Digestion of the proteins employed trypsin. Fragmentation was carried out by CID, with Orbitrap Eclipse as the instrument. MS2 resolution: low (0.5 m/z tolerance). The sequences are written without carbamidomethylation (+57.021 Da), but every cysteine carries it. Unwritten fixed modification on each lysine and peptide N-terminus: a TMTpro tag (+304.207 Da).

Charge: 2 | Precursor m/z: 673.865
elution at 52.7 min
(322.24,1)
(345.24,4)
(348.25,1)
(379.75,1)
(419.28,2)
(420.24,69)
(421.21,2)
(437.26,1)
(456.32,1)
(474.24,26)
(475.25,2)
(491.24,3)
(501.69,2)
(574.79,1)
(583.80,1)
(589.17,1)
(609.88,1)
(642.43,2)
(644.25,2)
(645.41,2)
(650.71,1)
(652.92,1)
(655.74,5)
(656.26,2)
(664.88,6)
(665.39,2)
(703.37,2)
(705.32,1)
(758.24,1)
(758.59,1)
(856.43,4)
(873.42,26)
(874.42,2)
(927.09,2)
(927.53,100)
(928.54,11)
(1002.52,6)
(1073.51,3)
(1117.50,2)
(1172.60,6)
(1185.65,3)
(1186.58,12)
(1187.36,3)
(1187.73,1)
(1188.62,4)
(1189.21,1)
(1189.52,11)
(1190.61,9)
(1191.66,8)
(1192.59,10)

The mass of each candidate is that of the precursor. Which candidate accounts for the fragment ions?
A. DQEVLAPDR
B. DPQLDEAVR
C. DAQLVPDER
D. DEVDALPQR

B, namely DPQLDEAVR.

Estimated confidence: 0.99
Assigned peaks: 345.24: y3 | 474.24: y4 | 927.53: y8 | 420.24: b1 | 873.42: b5 | 1002.52: b6 | 1073.51: b7 | 1172.60: b8 | 856.43: b5-NH3 | 664.88: p-H2O++ | 421.21: b1 isotope | 475.25: y4 isotope | 874.42: b5 isotope | 928.54: y8 isotope